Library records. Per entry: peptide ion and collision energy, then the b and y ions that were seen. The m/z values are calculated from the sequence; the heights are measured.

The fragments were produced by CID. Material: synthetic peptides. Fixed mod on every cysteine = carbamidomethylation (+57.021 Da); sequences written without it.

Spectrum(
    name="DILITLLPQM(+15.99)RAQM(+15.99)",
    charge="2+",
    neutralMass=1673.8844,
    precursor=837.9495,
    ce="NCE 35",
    peaks={342.202: (50, "b3"), 455.286: (30, "b4"), 521.250: (30, "y4"), 556.334: (60, "b5"), 560.286: (10, "y9^2"), 610.810: (40, "y10^2"), 667.352: (90, "y11^2"), 668.285: (40, "y5"), 669.418: (210, "b6"), 691.397: (20, "b12^2"), 723.894: (80, "y12^2"), 755.427: (90, "b13^2"), 780.436: (320, "y13^2"), 782.502: (560, "b7"), 796.344: (30, "y6"), 893.397: (1000, "y7"), 1006.481: (350, "y8"), 1007.614: (130, "b9"), 1119.565: (60, "y9"), 1220.613: (120, "y10"), 1310.750: (10, "b11"), 1381.787: (40, "b12"), 1509.846: (20, "b13")}
)

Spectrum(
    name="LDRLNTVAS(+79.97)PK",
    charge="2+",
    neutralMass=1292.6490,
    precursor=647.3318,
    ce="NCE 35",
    peaks={244.166: (470, "y2"), 291.138: (10, "y5^2"), 341.662: (30, "y6^2"), 357.201: (10, "b6^2"), 385.219: (220, "b3"), 398.684: (20, "y7^2"), 406.735: (10, "b7^2"), 411.164: (180, "y3"), 442.253: (10, "b8^2"), 482.201: (120, "y4"), 498.303: (110, "b4"), 525.753: (270, "b9^2"), 533.276: (1000, "y9^2"), 574.279: (20, "b10^2"), 581.269: (120, "y5"), 590.790: (260, "y10^2"), 612.346: (240, "b5"), 682.317: (120, "y6"), 713.394: (100, "b6"), 796.360: (90, "y7"), 812.462: (380, "b7"), 883.500: (460, "b8"), 909.444: (90, "y8"), 1050.498: (60, "b9"), 1065.545: (20, "y9"), 1147.551: (10, "b10")}
)

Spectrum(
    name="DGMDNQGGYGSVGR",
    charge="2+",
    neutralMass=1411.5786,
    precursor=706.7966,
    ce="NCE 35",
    peaks={232.140: (200, "y2"), 304.096: (50, "b3"), 331.209: (210, "y3"), 418.241: (230, "y4"), 419.123: (150, "b4"), 440.717: (10, "y9^2"), 475.262: (770, "y5"), 497.739: (10, "y10^2"), 533.166: (110, "b5"), 555.252: (80, "y11^2"), 620.772: (190, "y12^2"), 638.326: (210, "y6"), 649.283: (90, "y13^2"), 661.225: (330, "b6"), 695.347: (280, "y7"), 718.246: (30, "b7"), 752.369: (1000, "y8"), 775.268: (40, "b8"), 880.427: (220, "y9"), 938.331: (130, "b9"), 994.470: (250, "y10"), 995.352: (220, "b10"), 1082.384: (60, "b11"), 1109.497: (250, "y11"), 1181.453: (110, "b12"), 1238.474: (40, "b13")}
)